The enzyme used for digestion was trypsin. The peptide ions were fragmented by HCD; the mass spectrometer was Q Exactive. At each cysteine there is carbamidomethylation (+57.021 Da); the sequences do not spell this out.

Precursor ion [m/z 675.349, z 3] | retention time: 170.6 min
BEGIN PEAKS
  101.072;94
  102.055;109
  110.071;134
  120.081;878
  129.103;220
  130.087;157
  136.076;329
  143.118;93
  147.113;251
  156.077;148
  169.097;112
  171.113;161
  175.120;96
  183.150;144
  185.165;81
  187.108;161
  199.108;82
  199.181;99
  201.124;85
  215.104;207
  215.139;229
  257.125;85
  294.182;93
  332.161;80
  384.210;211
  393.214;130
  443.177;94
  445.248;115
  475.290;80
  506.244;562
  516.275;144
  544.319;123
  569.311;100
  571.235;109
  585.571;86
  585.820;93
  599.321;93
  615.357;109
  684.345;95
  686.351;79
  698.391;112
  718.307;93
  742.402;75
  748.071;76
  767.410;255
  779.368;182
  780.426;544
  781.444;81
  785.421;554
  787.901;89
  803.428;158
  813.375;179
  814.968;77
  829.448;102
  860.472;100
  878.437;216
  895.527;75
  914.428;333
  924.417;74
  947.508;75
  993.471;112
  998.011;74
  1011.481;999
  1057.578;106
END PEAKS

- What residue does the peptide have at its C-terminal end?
  Lysine [K].

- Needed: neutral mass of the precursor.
  2023.025 Da, found by subtracting 1.00728 from the m/z and multiplying the difference by 3.

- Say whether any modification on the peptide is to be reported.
  No reportable modification.

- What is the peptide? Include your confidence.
  VPAYLATSPIPTEDQFFK
Conf.: 0.98
Also possible: none found

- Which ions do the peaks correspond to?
  101.072 is imm Q, 102.055 is imm E, 120.081 is imm F, 129.103 is y1-H2O, 130.087 is y1-NH3, 136.076 is imm Y, 147.113 is y1, 169.097 is int PA, 171.113 is int PT-CO, 199.108 is int PT, 294.182 is y2, 332.161 is int PAY, 443.177 is int PTED, 445.248 is int PAYL, 506.244 is y8²⁺, 544.319 is b5, 569.311 is y4, 571.235 is int PTEDQ, 615.357 is b6, 684.345 is y5, 698.391 is b7-H2O, 718.307 is int PTEDQF, 785.421 is b8-H2O, 803.428 is b8, 813.375 is y6, 914.428 is y7, 993.471 is y8-H2O, 1011.481 is y8

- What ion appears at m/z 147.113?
  The ion at m/z 147.113 is y1, corresponding to the last residue (K), charge 1+.

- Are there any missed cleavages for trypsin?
  Missed sites: 0.

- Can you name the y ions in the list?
  y1, y2, y4, y5, y6, y7 and y8.

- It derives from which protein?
  phosphatidate phosphatase (LPIN2, A0A8V0XAG3, Gallus gallus), residues 131 to 148.